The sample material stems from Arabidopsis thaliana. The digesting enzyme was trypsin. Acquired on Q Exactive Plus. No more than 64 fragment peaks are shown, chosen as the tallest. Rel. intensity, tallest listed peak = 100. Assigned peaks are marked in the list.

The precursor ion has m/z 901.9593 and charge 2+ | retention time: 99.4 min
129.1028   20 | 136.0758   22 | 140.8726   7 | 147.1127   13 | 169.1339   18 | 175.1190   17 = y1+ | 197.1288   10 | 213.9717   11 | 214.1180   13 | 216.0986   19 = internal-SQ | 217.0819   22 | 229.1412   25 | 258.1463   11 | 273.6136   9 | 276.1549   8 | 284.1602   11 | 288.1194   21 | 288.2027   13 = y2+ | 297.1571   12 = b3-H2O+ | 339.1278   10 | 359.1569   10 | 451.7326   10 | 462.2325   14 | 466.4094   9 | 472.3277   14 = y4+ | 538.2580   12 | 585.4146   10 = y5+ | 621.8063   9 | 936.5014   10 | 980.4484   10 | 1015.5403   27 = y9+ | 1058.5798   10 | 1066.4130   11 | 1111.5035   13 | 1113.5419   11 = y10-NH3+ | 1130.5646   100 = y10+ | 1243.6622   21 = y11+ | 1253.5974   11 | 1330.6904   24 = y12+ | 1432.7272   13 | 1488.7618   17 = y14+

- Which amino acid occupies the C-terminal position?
  R, that is, arginine.

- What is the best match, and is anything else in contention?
  VSQGTSIN[Deamidated]GEEDIAIIR, probability 0.98

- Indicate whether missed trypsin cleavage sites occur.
  Count: 0.

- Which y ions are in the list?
  y1, y2, y4, y5, y9, y10, y11, y12 and y14.